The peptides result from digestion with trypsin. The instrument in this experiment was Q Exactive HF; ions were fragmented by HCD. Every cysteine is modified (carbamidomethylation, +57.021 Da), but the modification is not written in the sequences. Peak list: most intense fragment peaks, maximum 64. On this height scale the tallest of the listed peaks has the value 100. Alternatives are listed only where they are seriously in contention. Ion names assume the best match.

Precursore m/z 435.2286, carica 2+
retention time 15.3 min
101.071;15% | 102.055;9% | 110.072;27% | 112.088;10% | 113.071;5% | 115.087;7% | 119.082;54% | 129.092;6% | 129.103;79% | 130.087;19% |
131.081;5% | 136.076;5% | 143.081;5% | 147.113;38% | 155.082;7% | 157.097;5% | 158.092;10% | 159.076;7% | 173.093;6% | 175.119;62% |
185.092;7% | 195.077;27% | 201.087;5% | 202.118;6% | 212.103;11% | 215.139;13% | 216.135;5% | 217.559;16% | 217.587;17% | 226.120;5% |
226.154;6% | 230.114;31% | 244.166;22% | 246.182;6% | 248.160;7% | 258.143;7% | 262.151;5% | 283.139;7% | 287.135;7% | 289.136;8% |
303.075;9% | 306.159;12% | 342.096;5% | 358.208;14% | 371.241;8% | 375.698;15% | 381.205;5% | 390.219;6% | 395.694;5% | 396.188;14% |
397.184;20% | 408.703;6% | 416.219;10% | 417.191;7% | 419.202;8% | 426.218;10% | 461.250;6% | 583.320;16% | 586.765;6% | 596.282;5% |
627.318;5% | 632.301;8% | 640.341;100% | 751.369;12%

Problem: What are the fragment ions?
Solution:
- y1, 147.113
- y2, 244.166
- y3, 358.208
- y5, 583.320
- y6, 640.341
- b2, 230.114
- b3, 287.135
- y1-H2O, 129.103
- y1-NH3, 130.087
- y2-H2O, 226.154
- y7-NH3, 751.369
- b2-H2O, 212.103
- a2, 202.118
- precursor-H2O(2+), 426.218
- internal-QGP, 283.139
- internal-GPQN, 397.184
- immonium Q, 101.071

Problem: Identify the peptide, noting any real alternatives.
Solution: TQGPQNPK [0.98]

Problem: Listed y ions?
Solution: y1, y2, y3, y5 and y6.

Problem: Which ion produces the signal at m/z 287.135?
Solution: Identity of m/z 287.135: b3 - the first 3 residues (TQG), charge 1+.

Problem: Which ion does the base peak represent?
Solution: That peak, m/z 640.341, is y6: the last 6 residues (GPQNPK), charge 1+.

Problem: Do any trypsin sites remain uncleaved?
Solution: There are none.